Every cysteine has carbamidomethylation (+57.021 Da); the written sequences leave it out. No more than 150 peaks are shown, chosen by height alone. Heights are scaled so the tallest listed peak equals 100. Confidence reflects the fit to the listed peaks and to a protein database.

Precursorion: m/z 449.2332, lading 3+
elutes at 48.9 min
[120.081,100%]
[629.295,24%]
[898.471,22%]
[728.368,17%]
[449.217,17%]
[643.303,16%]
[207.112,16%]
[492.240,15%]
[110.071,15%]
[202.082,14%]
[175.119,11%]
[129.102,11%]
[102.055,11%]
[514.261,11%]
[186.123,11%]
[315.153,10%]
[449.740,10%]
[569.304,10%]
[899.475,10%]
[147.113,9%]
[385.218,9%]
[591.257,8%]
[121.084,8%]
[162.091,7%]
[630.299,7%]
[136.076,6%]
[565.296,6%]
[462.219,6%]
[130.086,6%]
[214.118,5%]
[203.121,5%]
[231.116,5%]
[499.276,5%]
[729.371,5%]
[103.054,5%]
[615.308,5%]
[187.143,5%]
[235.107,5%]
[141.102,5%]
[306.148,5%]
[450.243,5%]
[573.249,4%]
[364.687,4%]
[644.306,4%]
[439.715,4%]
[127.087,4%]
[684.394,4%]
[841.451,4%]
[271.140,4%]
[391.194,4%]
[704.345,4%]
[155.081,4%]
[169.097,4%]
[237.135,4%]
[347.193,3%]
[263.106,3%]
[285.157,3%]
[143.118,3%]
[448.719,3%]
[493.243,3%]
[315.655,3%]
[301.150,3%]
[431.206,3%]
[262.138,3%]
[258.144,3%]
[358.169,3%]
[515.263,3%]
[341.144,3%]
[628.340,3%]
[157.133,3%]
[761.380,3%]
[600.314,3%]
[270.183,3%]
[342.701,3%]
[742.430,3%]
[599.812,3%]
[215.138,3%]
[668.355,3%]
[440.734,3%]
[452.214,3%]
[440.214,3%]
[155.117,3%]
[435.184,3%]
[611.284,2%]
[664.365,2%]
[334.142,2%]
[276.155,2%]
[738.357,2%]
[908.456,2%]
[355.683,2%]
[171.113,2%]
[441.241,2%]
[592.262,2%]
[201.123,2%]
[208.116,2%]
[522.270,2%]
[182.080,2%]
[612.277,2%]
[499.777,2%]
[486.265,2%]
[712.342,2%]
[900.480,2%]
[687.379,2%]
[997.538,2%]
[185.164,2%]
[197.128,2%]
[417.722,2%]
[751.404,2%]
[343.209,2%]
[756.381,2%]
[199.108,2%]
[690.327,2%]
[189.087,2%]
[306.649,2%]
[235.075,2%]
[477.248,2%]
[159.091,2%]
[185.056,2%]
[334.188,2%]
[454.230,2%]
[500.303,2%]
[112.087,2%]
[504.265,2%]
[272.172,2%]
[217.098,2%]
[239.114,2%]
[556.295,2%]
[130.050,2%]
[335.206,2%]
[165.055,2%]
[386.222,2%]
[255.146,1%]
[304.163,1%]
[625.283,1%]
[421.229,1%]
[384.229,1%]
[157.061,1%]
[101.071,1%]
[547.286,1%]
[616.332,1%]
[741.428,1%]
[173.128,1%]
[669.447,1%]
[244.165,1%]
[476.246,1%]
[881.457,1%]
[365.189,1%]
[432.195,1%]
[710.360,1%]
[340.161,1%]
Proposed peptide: FSNVGLVHTSER
Assignment confidence: 99%
Mods: none; Molecular formula: C58H92N18O19; Share of listed intensity explained: 54%; Cleavages seen: 11 of 11; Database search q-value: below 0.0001; Stretches of unproven order: none
Ion assignments: 102.055 [imm E]; 110.071 [imm H]; 112.087 [imm R-NH3]; 120.081 [imm F]; 121.084 [imm F 13C]; 143.118 [int(GL-CO)]; 171.113 [int(GL)]; 175.119 [y1]; 186.123 [int(NV-CO)]; 189.087 [int(TS)]; 202.082 [int(SN)]; 207.112 [a2]; 208.116 [a2 13C]; 214.118 [int(NV)]; 217.098 [b2-H2O]; 235.107 [b2]; 237.135 [int(VH)]; 239.114 [int(HT)]; 270.183 [int(VGL)]; 271.140 [int(NVG)]; 301.150 [int(SNV)]; 304.163 [y2]; 306.148 [y5-H2O^2]; 306.649 [y5-H2O^2 13C]; 315.153 [y5^2]; 315.655 [y5^2 13C]; 355.683 [y6-H2O^2]; 358.169 [int(SNVG)]; 364.687 [y6^2]; 365.189 [y6^2 13C]; 391.194 [y3]; 421.229 [y7^2]; 440.734 [y8-H2O^2]; 492.240 [y4]; 493.243 [y4 13C]; 499.276 [y9^2]; 499.777 [y9^2 13C]; 547.286 [y10-H2O^2]; 556.295 [y10^2]; 599.812 [y11^2]; 600.314 [b6-H2O]; 611.284 [y5-H2O]; 612.277 [y5-NH3]; 629.295 [y5]; 630.299 [y5 13C]; 710.360 [y6-H2O]; 728.368 [y6]; 729.371 [y6 13C]; 841.451 [y7]; 898.471 [y8]; 899.475 [y8 13C]; 900.480 [y8 13C2]; 997.538 [y9]

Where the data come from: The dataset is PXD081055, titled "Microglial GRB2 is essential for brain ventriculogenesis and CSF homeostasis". organism=Mus musculus. Whole brain lysed in RIPA, reduced, alkylated, chloroform/methanol precipitated, LysC/trypsin digested, C18 desalted; nanoLC (nanoACQUITY C18, 180 min gradient) on Q Exactive Plus, data-dependent top-20 HCD, label-free quantification. Experimental condition: material: whole brain; genotype: wild type (Grb2 fl/fl control). Peptides were produced with trypsin as the protease. Recorded with HCD fragmentation (instrument: Q Exactive Plus).